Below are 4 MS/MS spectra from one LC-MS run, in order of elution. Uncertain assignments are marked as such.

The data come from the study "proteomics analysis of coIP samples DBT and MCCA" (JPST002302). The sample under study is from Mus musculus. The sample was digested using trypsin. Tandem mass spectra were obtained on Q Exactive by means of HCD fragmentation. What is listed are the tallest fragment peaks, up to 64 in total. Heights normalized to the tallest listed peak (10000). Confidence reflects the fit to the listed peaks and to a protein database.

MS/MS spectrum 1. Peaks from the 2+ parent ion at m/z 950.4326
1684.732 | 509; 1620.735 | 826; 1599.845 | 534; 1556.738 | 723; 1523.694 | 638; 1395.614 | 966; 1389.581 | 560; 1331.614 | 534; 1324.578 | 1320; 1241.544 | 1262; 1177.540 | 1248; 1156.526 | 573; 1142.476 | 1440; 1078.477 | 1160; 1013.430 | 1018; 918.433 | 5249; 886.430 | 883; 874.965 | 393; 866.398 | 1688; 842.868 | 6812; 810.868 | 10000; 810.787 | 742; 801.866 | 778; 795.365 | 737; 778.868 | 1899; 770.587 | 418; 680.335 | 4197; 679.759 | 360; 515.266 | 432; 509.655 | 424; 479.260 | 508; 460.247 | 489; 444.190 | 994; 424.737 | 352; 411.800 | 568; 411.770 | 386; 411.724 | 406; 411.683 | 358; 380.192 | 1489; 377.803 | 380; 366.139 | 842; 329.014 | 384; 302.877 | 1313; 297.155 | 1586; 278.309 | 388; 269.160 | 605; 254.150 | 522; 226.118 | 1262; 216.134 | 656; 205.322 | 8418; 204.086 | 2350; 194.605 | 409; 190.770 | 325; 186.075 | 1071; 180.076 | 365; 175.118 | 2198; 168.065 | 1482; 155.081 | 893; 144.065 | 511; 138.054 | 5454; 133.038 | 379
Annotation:
mz,ion
810.87,y16-CH4SO^2
842.87,y16^2
918.43,p-CH4SO^2
680.34,y6
175.12,y1
866.40,y8
297.16,internal PGAA
1142.48,y10
1324.58,y12-CH4SO
226.12,internal PGA
1241.54,y11
1177.54,y11-CH4SO
1078.48,y10-CH4SO
1013.43,y9
444.19,internal PGAAM(+15.99)
1395.61,y13-CH4SO
1620.74,y16-CH4SO
795.37,y7
216.13,b2
1156.53,b12-CH4SO
1684.73,y16
460.25,y4
Top candidate: SKPGAAM(+15.99)VEM(+15.99)ADGYAVDR (99%)
Mass error: +0.2 ppm | Intensity explained: 54% | Protein match: Heterogeneous nuclear ribonucleoprotein L (Hnrnpl, Q8R081) | Measured neutral mass: 1898.851 Da

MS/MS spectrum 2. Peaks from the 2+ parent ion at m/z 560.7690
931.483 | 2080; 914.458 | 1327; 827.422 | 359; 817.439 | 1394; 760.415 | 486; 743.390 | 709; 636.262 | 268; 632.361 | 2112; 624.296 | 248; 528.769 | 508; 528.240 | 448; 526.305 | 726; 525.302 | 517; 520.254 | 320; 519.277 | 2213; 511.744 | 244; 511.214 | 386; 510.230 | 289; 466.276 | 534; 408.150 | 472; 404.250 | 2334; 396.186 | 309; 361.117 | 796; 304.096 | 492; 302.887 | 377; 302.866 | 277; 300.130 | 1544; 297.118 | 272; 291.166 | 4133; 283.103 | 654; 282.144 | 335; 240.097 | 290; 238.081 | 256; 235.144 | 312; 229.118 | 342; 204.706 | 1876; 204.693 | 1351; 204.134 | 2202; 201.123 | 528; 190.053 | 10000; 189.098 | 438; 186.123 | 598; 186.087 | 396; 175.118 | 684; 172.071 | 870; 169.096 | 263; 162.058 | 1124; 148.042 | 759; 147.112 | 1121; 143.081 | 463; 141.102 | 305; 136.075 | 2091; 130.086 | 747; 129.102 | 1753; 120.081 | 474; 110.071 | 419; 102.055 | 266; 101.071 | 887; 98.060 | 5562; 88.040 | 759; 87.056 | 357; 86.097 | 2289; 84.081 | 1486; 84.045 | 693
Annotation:
mz,ion
190.05,b1
291.17,y3
404.25,y4
86.10,imm L/I
519.28,y5
204.13,y2
632.36,y6
931.48,y9
129.10,y1-H2O
300.13,internal NGQ
84.08,imm K-NH3
817.44,y8
914.46,y9-NH3
162.06,a1
147.11,y1
101.07,imm Q
172.07,internal NG
361.12,b3
88.04,imm D
130.09,y1-NH3
743.39,y7-NH3
84.05,imm Q-NH3
186.12,y2-H2O
201.12,internal LS
528.77,p-CH4SO^2
304.10,b2
760.42,y7
186.09,internal GQ
87.06,imm N
229.12,internal LD
240.10,b2-CH4SO
297.12,b3-CH4SO
Top candidate: (+42.01)-M(+15.99)NGQLDLSGK (99%)
Mass error: +0.4 ppm | Intensity explained: 68% | Protein match: TFG protein (Tfg, Q9Z1A1) | Measured neutral mass: 1119.523 Da

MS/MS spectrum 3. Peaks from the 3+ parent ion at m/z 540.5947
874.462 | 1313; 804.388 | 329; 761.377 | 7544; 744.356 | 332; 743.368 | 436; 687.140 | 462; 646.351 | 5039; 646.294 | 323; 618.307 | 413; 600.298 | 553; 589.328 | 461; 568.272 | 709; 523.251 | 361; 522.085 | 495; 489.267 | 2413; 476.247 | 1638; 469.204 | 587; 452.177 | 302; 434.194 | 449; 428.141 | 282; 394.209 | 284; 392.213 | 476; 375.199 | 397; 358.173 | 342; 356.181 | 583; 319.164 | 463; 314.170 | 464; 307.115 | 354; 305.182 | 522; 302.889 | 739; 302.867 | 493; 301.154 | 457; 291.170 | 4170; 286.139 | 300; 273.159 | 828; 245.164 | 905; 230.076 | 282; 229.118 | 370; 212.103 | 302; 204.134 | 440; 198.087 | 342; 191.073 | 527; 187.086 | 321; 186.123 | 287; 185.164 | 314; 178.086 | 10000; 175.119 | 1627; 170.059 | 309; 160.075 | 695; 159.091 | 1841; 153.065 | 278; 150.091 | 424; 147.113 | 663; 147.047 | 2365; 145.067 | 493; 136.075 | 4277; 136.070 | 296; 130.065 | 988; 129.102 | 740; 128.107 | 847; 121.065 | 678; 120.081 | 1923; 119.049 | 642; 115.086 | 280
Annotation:
mz,ion
489.27,y5
120.08,imm F
159.09,imm W
129.10,y1-H2O
568.27,b6
147.11,y1
469.20,b5
600.30,y6-H2O
305.18,y3
392.21,y4
204.13,y2
618.31,y6
744.36,y14-H2O^2
804.39,y7
452.18,b5-NH3
212.10,b2
186.12,y2-H2O
Top candidate: NPEGAVFTWEPSTGK (99%)
Mass error: -0.3 ppm | Intensity explained: 19% | Measured neutral mass: 1618.762 Da

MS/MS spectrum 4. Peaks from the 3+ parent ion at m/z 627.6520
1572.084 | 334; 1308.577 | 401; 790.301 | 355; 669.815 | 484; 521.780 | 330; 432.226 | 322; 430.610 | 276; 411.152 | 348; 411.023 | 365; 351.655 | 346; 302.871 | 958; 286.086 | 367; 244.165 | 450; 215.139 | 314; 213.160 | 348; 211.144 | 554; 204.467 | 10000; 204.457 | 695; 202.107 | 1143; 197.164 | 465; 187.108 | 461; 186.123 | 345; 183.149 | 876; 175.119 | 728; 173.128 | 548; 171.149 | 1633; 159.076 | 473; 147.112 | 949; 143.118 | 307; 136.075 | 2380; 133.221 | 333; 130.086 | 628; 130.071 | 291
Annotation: none made
Top candidate: no confident match
Measured neutral mass: 1879.934 Da